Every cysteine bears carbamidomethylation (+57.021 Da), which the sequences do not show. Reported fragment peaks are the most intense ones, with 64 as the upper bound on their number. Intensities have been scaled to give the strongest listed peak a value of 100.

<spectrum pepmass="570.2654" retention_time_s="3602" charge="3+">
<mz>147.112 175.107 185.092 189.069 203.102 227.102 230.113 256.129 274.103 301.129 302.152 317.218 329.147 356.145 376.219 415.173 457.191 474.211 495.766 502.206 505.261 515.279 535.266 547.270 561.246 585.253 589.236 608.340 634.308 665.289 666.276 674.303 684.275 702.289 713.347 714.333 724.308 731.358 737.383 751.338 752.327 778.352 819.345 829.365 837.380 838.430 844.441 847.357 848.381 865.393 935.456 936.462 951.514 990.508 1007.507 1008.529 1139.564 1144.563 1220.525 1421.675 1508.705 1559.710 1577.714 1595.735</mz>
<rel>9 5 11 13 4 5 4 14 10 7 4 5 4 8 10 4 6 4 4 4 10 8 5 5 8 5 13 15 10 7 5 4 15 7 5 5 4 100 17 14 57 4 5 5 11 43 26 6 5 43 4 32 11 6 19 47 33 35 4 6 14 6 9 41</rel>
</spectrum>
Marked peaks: y_1 at 147.112, y_3 at 376.219, y_4 at 505.261, y_5 at 634.308, y_6 at 731.358, y_7 at 844.441, y_8 at 1007.507, y_9 at 1144.563, y_11 at 1421.675, y_12 at 1508.705, y_13 at 1595.735, b_6 at 702.289, y_6-H2O at 713.347, y_6-NH3 at 714.333, y_13-H2O at 1577.714, b_6-H2O at 684.275, PEE internal at 356.145, NYH internal at 415.173, PEET internal at 457.191, SNYH internal at 502.206, PEETQ internal at 585.253
Peptide: [Acetyl]-ASSNYHYLPEETQK
Confidence in the match: 99%
PTMs: acetylation on the N-terminus | Chemical formula: C75H109N19O27 | Calculated monoisotopic mass: 1707.7740 Da | Precursor mass error: +0.2 ppm | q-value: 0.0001 | Protein: Fructose-bisphosphate aldolase (g.28722, A0A1B6FL84) | Protein positions: 2-15 | Observed mass: 1707.774 Da | Order not shown by the fragments: N4-Y5, T12-Q13
Further peaks fit a co-eluting peptide: MGLTEYQAVK, 2+, precursor 570.29. Ions: b_2 at 189.069, b_3 at 302.152, y_3 at 317.218, y_5 at 608.340, y_6 at 737.383, y_7 at 838.430, y_8 at 951.514

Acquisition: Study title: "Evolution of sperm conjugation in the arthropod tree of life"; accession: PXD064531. Sample conditions: organism: Cuerna striata; material: spermatostyles (pooled from several males); extract: SDS-PAGE gel slice, in-gel tryptic digest; fraction: gel slice 3. Protein cleavage by trypsin. The instrument used was Orbitrap Fusion Lumos.